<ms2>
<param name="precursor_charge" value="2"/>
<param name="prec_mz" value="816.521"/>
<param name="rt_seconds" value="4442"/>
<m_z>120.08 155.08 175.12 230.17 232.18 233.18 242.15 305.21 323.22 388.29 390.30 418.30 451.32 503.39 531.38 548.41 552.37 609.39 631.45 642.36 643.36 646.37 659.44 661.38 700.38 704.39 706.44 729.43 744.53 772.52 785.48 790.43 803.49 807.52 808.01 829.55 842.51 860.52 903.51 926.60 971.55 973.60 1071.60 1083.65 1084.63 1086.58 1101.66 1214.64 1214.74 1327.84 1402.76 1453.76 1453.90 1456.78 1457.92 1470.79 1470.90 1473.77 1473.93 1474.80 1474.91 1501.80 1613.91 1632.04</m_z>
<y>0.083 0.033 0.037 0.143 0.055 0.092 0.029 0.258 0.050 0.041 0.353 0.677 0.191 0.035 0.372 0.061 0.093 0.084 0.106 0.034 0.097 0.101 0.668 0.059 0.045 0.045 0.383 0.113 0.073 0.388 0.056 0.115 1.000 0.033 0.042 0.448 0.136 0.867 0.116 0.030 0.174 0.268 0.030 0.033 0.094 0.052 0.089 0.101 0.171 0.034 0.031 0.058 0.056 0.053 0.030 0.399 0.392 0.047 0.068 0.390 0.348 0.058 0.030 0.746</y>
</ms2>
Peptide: [+304.2071]-ILQLGPPGTK[+304.2071]
Conf.: 99%
Runners-up: none found
Modified residues: a TMTpro tag on the N-terminus and a TMTpro tag on K10
Molecular formula: C63[13C]14H132N14[15N]4O19
Matched intensity: 68%
Cleavages seen: 9 of 9
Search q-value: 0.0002
Order taken from the database: none
Peak identities:
- 155.08: internal GP
- 242.15: internal LQ
- 305.21: intact tag
- 390.30: a1
- 418.30: b1
- 451.32: y1
- 503.39: a2
- 531.38: b2
- 552.37: y2
- 609.39: y3
- 631.45: a3
- 659.44: b3
- 706.44: y4
- 744.53: a4
- 772.52: b4
- 785.48: y5-H2O
- 803.49: y5
- 807.52: precursor-H2O^2+
- 808.01: precursor-NH3^2+
- 829.55: b5
- 842.51: y6-H2O
- 860.52: y6
- 926.60: b6
- 973.60: y7
- 1083.65: y8-H2O
- 1084.63: y8-NH3
- 1101.66: y8
- 1214.74: y9
- 1632.04: precursor

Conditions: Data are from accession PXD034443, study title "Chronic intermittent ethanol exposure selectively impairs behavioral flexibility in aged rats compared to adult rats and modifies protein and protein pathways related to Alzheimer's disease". This one is from Rattus norvegicus. The sample: material: hippocampus; time: aged (70 weeks old at start); tmt mix: ethanol gavage and water gavage rats; fraction: 22. The digestion used trypsin. Instrument: Q Exactive HF.